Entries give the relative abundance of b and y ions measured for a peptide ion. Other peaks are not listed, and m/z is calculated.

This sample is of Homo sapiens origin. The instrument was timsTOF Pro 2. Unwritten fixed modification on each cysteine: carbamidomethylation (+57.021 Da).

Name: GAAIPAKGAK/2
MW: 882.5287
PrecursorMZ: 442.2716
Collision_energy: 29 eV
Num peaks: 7
200.103 27 b(3)
275.171 38 y(3)
403.266 45 y(4)
474.303 24 y(5)
571.356 100 y(6)
684.440 21 y(7)
755.477 11 y(8)

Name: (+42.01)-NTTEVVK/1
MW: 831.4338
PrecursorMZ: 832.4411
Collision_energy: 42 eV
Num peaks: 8
258.108 74 b(2)
345.250 62 y(3)
359.156 45 b(3)
474.292 68 y(4)
488.199 85 b(4)
575.340 42 y(5)
587.267 88 b(5)
686.336 100 b(6)

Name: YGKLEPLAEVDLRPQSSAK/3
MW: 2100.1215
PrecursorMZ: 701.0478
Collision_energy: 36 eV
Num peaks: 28
305.182 52 y(3)
349.187 39 b(3)
387.217 52 y(7)^2+
392.214 18 y(4)
436.747 43 b(8)^2+
443.759 40 y(8)^2+
462.271 66 b(4)
501.272 22 y(9)^2+
550.803 31 b(10)^2+
550.807 25 y(10)^2+
591.314 17 b(5)
615.328 14 y(11)^2+
617.325 66 y(6)
650.846 18 y(12)^2+
688.366 18 b(6)
707.388 18 y(13)^2+
755.915 100 y(14)^2+
773.426 11 y(7)
820.436 18 y(15)^2+
876.978 18 y(16)^2+
886.510 18 y(8)
1001.530 14 b(9)
1001.537 24 y(9)
1100.599 28 b(10)
1100.606 15 y(10)
1215.626 36 b(11)
1229.648 15 y(11)
1300.686 22 y(12)

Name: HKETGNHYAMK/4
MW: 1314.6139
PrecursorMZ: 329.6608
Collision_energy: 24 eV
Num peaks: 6
349.190 18 y(3)
395.204 63 b(3)
461.216 85 y(8)^2+
496.251 43 b(4)
512.254 17 y(4)
804.375 100 b(7)

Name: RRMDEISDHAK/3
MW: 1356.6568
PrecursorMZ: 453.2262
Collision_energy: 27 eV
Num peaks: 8
280.142 73 b(4)^2+
344.663 39 b(5)^2+
355.209 40 y(3)
502.235 100 b(8)^2+
557.268 7 y(5)
559.277 26 b(4)
570.764 48 b(9)^2+
1003.463 20 b(8)

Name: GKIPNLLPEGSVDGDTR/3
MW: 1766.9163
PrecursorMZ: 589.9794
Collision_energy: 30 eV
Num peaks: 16
276.167 36 y(2)
299.208 12 b(3)
448.215 57 y(4)
510.298 46 b(10)^2+
510.303 12 b(5)
516.733 52 y(10)^2+
563.242 65 y(5)
573.275 32 y(11)^2+
623.388 100 b(6)
662.310 62 y(6)
736.472 30 b(7)
749.342 11 y(7)
806.364 72 y(8)
935.406 24 y(9)
962.567 11 b(9)
1032.459 32 y(10)

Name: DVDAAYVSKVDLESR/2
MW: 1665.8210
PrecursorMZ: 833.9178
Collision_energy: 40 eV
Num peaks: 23
215.103 87 b(2)
262.151 8 y(2)
330.130 38 b(3)
391.194 24 y(3)
401.167 49 b(4)
472.204 21 b(5)
504.278 100 y(4)
619.305 27 y(5)
635.267 55 b(6)
718.373 24 y(6)
734.336 35 b(7)
821.368 42 b(8)
846.468 46 y(7)
933.500 31 y(8)
949.463 31 b(9)
1032.568 40 y(9)
1048.531 32 b(10)
1163.558 40 b(11)
1195.632 52 y(10)
1266.669 18 y(11)
1337.706 8 y(12)
1405.685 32 b(13)
1452.733 8 y(13)

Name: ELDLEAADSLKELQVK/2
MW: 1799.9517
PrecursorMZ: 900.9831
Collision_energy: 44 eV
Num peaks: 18
246.181 58 y(2)
358.161 50 b(3)
374.240 45 y(3)
471.245 98 b(4)
487.324 31 y(4)
600.288 64 b(5)
616.366 92 y(5)
671.325 38 b(6)
742.362 100 b(7)
744.461 16 y(6)
857.389 36 b(8)
857.545 53 y(7)
1059.604 48 y(9)
1130.642 16 y(10)
1201.679 67 y(11)
1330.721 16 y(12)
1443.805 16 y(13)
1555.785 67 b(14)

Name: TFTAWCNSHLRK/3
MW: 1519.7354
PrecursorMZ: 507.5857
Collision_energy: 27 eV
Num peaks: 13
249.123 14 b(2)
303.214 16 y(2)
416.298 12 y(3)
457.735 29 y(7)^2+
550.775 100 y(8)^2+
553.357 11 y(4)
586.293 41 y(9)^2+
636.817 49 y(10)^2+
640.389 8 y(5)
754.432 9 y(6)
914.463 17 y(7)
1100.542 10 y(8)
1171.579 11 y(9)